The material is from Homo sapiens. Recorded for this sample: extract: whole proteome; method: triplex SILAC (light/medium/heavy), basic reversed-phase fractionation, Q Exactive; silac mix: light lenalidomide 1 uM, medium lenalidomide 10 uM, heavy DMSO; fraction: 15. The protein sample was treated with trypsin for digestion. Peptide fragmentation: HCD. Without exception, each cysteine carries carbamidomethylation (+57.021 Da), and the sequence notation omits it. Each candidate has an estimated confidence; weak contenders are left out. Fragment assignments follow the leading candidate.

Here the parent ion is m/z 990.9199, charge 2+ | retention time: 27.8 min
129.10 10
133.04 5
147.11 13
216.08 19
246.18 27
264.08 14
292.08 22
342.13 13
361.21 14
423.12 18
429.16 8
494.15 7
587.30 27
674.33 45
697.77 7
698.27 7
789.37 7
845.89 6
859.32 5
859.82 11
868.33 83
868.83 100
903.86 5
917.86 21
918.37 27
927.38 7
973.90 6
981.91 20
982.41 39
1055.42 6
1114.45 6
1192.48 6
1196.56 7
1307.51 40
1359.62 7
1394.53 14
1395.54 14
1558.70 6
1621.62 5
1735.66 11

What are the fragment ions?
147.11 (y(1) +K), 246.18 (y(2) +V), 361.21 (y(3) +D), 587.30 (y(5) +PE), 674.33 (y(6) +S), 789.37 (y(7) +D), 1196.56 (y(10) +NRH), 1359.62 (y(11) +Y), 292.08 (b(2) +CM), 423.12 (b(3) +M), 494.15 (b(4) +A), 1055.42 (b(8)), 1192.48 (b(9) +H), 1307.51 (b(10) +D), 1394.53 (b(11) +S), 697.77 (b(11)^2), 1735.66 (b(14) +PED), 868.33 (b(14)^2), 917.86 (b(15)^2 +V), 129.10 (y(1)-H2O), 859.32 (b(14)-H2O^2), 859.82 (b(14)-NH3^2), 133.04 (a(1)), 264.08 (a(2)), 981.91 (prec-H2O^2), 982.41 (prec-NH3^2), 342.13 (int PED), 429.16 (int DSPE), 698.27 (b(11)^2 isotope), 868.83 (b(14)^2 isotope), 918.37 (b(15)^2 isotope), 1395.54 (b(11) isotope)

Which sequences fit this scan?
CMMAQYNRHDSPEDVK (99%)

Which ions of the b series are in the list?
b2, b3, b4, b8, b9, b10, b11, b14 and b15.

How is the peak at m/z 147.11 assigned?
Ion y(1) is the peak at m/z 147.11: the last residue (K), charge 1+.

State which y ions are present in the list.
y1, y2, y3, y5, y6, y7, y10 and y11.

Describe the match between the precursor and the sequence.
With a calculated m/z of 990.9217, the error comes to -1.8 ppm.